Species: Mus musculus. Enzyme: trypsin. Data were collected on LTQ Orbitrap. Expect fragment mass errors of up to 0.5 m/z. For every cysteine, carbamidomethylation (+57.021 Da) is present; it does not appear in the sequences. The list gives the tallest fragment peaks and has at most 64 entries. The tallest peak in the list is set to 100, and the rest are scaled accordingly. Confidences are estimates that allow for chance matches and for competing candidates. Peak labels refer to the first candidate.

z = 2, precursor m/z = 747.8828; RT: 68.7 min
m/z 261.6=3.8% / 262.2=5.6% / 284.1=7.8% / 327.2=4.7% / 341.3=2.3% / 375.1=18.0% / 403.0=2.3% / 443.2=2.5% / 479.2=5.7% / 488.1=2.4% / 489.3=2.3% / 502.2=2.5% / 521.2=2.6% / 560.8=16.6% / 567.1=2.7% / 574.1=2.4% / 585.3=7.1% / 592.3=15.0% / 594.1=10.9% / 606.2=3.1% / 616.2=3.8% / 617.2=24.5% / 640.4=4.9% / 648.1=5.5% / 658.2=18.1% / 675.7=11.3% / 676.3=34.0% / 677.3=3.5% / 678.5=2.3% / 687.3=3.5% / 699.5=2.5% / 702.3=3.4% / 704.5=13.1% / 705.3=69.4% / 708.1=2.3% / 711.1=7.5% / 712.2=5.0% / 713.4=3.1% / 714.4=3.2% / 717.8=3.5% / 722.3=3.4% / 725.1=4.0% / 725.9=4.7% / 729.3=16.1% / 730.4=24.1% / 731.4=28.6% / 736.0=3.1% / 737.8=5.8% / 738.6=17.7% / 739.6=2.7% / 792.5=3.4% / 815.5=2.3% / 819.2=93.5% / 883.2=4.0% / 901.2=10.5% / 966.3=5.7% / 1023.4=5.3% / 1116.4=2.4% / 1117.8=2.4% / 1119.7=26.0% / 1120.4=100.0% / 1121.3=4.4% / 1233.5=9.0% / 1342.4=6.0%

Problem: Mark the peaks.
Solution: y5 at 594.1; y7 at 722.3; y8 at 819.2; y9 at 966.3; y10 at 1023.4; y11 at 1120.4; y11²⁺ at 560.8; y12 at 1233.5; y12²⁺ at 617.2; b3 at 375.1; b6 at 676.3; b9 at 901.2; b13 at 1342.4; y4-H2O at 479.2; b6-H2O at 658.2; b9-H2O at 883.2; precursor-H2O²⁺ at 738.6; b6+i at 677.3; y11+i at 1121.3

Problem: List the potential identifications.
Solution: TCLPGFPGAPCAIK(+6.02), 0.99

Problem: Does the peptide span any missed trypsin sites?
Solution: Zero missed sites.

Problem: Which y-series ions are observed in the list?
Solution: y5, y7, y8, y9, y10, y11 and y12.

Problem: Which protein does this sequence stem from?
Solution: Host cell factor 1 (Hcfc1, Q61191), residues 1895 to 1908.